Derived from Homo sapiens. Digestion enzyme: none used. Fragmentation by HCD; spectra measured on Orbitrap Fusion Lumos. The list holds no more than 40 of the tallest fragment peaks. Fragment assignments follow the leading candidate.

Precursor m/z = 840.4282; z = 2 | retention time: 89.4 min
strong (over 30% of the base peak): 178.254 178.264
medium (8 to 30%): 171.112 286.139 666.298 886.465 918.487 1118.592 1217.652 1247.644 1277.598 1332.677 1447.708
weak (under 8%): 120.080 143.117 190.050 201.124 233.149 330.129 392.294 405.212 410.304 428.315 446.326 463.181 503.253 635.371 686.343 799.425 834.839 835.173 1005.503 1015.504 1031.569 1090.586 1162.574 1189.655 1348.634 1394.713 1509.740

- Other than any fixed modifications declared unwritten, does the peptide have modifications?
  No modifications to list.

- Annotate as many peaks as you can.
  233.15 [y(2)+]; 918.49 [y(8)+]; 1031.57 [y(9)+]; 1247.64 [y(11)+]; 1394.71 [y(12)+]; 1509.74 [y(13)+]; 171.11 [b(2)+]; 286.14 [b(3)+]; 1005.50 [b(9)+]; 503.25 [b(9)++]; 1118.59 [b(10)+]; 1217.65 [b(11)+]; 1332.68 [b(12)+]; 1447.71 [b(13)+]; 143.12 [a(2)+]; 1090.59 [a(10)+]; 1189.66 [a(11)+]; 330.13 [int. VDD]; 463.18 [int. ADFE]; 120.08 [imm. F]

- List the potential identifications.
  VADFESLSRIVDDLT (near certain, 99%)

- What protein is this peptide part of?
  Collagen alpha-1(XII) chain (COL12A1, Q99715), residues 1358 to 1372.